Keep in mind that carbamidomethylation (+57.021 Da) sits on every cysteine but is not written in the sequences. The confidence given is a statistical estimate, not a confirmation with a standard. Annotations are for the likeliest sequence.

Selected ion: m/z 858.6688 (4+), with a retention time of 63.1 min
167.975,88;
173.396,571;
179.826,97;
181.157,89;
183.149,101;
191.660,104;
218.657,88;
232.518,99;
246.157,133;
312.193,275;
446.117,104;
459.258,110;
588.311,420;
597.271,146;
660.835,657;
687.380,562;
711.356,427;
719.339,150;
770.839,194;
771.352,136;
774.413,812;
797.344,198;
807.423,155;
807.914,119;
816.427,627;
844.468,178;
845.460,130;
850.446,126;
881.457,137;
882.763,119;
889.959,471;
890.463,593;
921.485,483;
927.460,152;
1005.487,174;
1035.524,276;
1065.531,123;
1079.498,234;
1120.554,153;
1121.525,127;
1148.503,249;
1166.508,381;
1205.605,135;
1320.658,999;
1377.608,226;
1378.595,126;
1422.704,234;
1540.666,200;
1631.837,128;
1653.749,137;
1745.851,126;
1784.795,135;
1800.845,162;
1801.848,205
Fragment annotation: 246.16 y2 | 312.19 PLT internal | 459.26 FPLT internal | 588.31 y5 | 597.27 b6 | 660.84 y12 2+ | 687.38 y6 | 711.36 y13 2+ | 774.41 y7 | 797.34 b8 | 807.42 y15-H2O 2+ | 807.91 y15-NH3 2+ | 816.43 y15 2+ | 881.46 y16-NH3 2+ | 889.96 y16 2+ | 890.46 y16 2+ M+1 | 921.49 y8 | 1035.52 y9 | 1079.50 b12 | 1148.50 b13-H2O | 1166.51 b13 | 1205.61 y11-H2O | 1320.66 y12 | 1377.61 b15 | 1540.67 b16 | 1631.84 y15 | 1653.75 b17 | 1800.85 b18 | 1801.85 b18 M+1
Match: GGTAYFAEGPGASPNYIFPLTPSTNFSVDNLAR
Estimated probability: 99%
Other contenders: none close
Mods: none
Formula: C156H227N39O49
Calculated monoisotopic mass: 3430.6470 Da
Error: -0.3 ppm
Intensity explained: 72%
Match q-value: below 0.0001
Species: Ferrimicrobium acidiphilum
Order not fixed by the main ion series: G1-F6, A7-E8, G9-A12, P14-N15, P19-L20, P22-T24, D29-L31, A32-R33

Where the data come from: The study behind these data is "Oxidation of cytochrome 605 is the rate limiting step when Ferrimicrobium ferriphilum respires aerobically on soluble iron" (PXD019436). The sample was prepared from Ferrimicrobium acidiphilum DSM 19497. enzyme=trypsin. MS/MS on Orbitrap Fusion, fragmentation by HCD.